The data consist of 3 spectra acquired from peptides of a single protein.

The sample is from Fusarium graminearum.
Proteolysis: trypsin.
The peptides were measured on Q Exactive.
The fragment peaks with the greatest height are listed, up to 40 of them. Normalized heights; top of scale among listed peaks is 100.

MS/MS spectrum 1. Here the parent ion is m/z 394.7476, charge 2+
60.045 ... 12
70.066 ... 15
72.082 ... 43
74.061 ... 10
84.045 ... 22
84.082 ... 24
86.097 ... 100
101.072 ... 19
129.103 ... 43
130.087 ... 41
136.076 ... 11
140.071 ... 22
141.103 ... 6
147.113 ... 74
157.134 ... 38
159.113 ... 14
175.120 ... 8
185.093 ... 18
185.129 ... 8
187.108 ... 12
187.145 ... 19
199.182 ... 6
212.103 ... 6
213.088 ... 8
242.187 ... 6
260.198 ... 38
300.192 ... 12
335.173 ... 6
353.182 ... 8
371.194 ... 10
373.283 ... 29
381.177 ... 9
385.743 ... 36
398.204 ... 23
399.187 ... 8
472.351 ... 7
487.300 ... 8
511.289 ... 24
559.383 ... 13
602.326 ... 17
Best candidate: QTSVLLK
Conf.: 0.99
Explained peaks:
m/z 60.045: Imm-S
m/z 72.082: Imm-V
m/z 74.061: Imm-T
m/z 84.045: Imm-Q-NH3
m/z 84.082: Imm-K-NH3
m/z 86.097: Imm-L/I
m/z 101.072: a1
m/z 129.103: y1-H2O
m/z 130.087: y1-NH3
m/z 147.113: y1
m/z 159.113: internal SV-CO
m/z 187.108: internal SV
m/z 212.103: b2-H2O
m/z 213.088: b2-NH3
m/z 242.187: y2-H2O
m/z 260.198: y2
m/z 300.192: internal SVL
m/z 373.283: y3
m/z 385.743: precursor-H2O^2
m/z 398.204: b4-H2O
m/z 399.187: b4-NH3
m/z 472.351: y4
m/z 511.289: b5-H2O
m/z 559.383: y5

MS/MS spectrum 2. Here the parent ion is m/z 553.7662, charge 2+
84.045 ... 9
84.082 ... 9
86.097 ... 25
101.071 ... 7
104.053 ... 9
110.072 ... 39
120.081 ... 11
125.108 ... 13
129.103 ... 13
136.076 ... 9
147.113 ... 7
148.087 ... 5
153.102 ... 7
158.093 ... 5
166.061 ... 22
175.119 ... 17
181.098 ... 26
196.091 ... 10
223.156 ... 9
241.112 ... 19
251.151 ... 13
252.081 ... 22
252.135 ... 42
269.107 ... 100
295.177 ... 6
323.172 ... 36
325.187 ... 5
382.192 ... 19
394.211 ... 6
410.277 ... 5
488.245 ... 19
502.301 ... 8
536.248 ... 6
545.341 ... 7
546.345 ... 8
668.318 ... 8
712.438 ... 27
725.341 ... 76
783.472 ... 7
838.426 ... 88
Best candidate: MHLGYAQMR
Conf.: 0.99
Explained peaks:
m/z 84.045: Imm-Q-NH3
m/z 86.097: Imm-L/I
m/z 101.071: Imm-Q
m/z 104.053: Imm-M
m/z 110.072: Imm-H
m/z 136.076: Imm-Y
m/z 158.093: y1-NH3
m/z 175.119: y1
m/z 223.156: internal HL-CO
m/z 241.112: a2
m/z 251.151: internal HL
m/z 269.107: b2
m/z 382.192: b3
m/z 488.245: y8^2
m/z 668.318: y5
m/z 725.341: y6
m/z 838.426: y7

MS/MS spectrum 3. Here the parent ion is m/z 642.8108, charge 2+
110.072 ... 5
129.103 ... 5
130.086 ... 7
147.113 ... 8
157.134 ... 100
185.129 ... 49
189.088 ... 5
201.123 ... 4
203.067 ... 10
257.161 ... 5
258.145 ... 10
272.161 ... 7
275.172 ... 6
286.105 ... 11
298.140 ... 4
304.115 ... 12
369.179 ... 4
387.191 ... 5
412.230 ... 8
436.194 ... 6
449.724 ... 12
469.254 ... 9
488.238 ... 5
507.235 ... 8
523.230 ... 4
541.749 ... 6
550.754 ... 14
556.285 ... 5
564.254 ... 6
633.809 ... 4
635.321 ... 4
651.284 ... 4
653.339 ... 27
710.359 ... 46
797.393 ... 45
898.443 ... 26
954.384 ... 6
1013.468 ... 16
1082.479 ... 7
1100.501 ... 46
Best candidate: ALSDTSGPSGHQK
Conf.: 0.99
Explained peaks:
m/z 110.072: Imm-H
m/z 129.103: y1-H2O
m/z 130.086: y1-NH3
m/z 147.113: y1
m/z 157.134: a2
m/z 185.129: b2
m/z 189.088: internal TS
m/z 201.123: internal LS
m/z 203.067: internal SD
m/z 257.161: y2-H2O
m/z 258.145: y2-NH3
m/z 272.161: b3
m/z 275.172: y2
m/z 286.105: internal SDT-H2O
m/z 304.115: internal SDT
m/z 369.179: b4-H2O
m/z 387.191: b4
m/z 412.230: y3
m/z 449.724: y9^2
m/z 469.254: y4
m/z 488.238: b5
m/z 507.235: y10^2
m/z 541.749: y11-H2O^2
m/z 550.754: y11^2
m/z 556.285: y5
m/z 633.809: precursor-H2O^2
m/z 653.339: y6
m/z 710.359: y7
m/z 797.393: y8
m/z 898.443: y9
m/z 1013.468: y10
m/z 1100.501: y11

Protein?
Uncharacterized protein (FUG_LOCUS511667, A0A2H3HBU0, Gibberella zeae).

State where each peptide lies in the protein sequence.
QTSVLLK (115-121), ALSDTSGPSGHQK (172-184), MHLGYAQMR (212-220).

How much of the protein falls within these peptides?
In residues: 29 of 270, or 11%.